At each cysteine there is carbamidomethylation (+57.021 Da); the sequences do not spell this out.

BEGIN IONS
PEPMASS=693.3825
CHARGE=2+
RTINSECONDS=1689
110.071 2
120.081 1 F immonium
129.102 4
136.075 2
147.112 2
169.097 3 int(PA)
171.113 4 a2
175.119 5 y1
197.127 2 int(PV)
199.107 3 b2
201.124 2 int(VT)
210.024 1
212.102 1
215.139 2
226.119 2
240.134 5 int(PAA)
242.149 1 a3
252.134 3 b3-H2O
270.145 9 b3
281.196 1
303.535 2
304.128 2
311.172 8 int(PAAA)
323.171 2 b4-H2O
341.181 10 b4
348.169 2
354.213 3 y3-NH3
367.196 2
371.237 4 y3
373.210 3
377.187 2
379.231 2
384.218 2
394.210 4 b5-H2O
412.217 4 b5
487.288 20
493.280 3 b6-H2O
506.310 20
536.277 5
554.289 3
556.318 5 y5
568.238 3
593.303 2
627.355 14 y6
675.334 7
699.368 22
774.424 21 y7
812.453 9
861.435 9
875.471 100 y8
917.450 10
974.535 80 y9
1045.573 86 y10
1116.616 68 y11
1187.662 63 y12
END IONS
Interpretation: TPAAAVTFANAPVR - 99%
PTMs: none
Molecular formula: C62H100N18O18
Theoretical neutral mass: 1384.7463 Da
Mass error: +3.0 ppm
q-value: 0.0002
Species: Chlamydomonas reinhardtii
Residues whose order the peaks leave open: T1-P2, N10-A11, P12-V13

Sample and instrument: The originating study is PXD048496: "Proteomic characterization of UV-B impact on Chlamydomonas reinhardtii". organism=Chlamydomonas reinhardtii. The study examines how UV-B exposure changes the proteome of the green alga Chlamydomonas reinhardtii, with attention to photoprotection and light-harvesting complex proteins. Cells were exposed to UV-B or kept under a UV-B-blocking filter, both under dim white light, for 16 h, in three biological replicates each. The sample: material: cells, membrane-enriched pellet; treatment: UV-B; time: 16 h; medium: High Salt Medium. Digestion: trypsin. These spectra were measured on Q Exactive HF.